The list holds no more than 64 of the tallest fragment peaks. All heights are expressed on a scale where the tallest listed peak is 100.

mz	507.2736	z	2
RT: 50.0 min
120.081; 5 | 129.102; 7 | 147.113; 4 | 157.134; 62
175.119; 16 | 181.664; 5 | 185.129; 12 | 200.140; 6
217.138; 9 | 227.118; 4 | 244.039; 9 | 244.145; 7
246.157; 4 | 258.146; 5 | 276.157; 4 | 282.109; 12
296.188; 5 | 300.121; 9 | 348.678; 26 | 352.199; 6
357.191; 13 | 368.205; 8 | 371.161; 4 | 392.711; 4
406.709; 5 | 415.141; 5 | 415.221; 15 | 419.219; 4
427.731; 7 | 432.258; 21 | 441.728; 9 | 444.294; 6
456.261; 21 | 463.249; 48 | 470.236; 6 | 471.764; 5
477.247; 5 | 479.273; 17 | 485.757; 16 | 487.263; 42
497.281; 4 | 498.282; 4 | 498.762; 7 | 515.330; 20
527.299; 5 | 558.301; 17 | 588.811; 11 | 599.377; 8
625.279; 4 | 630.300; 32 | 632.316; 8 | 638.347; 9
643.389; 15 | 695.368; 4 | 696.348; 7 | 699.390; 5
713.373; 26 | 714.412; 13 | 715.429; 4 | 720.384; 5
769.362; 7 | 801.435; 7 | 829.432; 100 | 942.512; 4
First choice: DSPAAQVAVR
Assignment confidence: 40%
Other possibilities: other [60%]
Precursor neutral mass: 1012.533 Da
Explained peaks: y1 175.119, b3-H2O 282.109, b3 300.121, b4 371.161, y4 444.294, prec-NH3^2+ 498.762, y6 643.389

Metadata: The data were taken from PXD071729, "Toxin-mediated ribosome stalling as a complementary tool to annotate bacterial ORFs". Derived from Mycobacterium tuberculosis H37Rv. Peptides were produced with trypsin as the protease. The instrument in this experiment was Orbitrap Eclipse.